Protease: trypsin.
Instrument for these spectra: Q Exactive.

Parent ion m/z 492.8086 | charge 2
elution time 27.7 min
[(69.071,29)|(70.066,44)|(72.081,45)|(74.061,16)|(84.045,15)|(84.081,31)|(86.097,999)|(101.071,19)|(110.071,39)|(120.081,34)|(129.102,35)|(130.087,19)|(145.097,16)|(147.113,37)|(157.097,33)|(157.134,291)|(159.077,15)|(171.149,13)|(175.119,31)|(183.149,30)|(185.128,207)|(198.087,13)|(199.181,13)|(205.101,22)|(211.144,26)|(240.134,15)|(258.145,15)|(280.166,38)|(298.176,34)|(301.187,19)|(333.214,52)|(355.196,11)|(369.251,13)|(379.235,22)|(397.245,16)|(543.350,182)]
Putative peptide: IASGLPLSVK
Confidence: 0.90
PTMs: none
Elemental formula: C45H81N11O13
Calculated monoisotopic mass: 983.6015 Da
Share of listed intensity explained: 86%
Backbone bonds with an ion: 4 of 9
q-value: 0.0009
Observed mass: 983.603 Da
Order not shown by the fragments: I1-A2, S3-L5, P6-L7, S8-V9
Labelled peaks: 86.097 -> L/I immonium; 157.134 -> a2+; 185.128 -> b2+; 543.350 -> y5+; 333.214 -> y3+; 72.081 -> V immonium; 70.066 -> P immonium; 280.166 -> PLS-H2O internal; 147.113 -> y1+; 129.102 -> y1-H2O+; 298.176 -> PLS internal; 84.081 -> K-NH3 immonium; 183.149 -> LP-CO internal; 211.144 -> LP internal; 130.087 -> y1-NH3+; 397.245 -> PLSV internal; 159.077 -> AS internal; 240.134 -> SGL-H2O internal; 258.145 -> SGL internal; 355.196 -> SGLP internal